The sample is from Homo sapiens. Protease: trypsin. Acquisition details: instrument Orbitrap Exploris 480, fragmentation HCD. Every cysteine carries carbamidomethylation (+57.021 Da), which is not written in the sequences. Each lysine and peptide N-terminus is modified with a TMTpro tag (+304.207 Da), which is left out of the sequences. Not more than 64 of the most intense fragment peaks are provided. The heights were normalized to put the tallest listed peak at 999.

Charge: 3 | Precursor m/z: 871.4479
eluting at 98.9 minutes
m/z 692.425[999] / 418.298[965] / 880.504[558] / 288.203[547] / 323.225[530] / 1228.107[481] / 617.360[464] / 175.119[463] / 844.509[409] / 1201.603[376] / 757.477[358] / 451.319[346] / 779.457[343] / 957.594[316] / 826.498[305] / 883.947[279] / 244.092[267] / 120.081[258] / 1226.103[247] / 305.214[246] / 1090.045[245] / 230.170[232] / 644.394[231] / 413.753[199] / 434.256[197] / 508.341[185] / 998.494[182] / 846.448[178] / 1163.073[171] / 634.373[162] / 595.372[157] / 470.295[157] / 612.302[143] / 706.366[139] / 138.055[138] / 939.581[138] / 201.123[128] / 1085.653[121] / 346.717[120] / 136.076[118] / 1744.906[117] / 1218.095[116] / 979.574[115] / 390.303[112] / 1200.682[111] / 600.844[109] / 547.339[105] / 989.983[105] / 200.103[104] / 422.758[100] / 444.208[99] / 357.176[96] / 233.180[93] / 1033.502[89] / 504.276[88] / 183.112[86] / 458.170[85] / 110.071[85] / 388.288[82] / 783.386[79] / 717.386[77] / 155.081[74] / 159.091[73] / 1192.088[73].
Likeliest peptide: no reliable match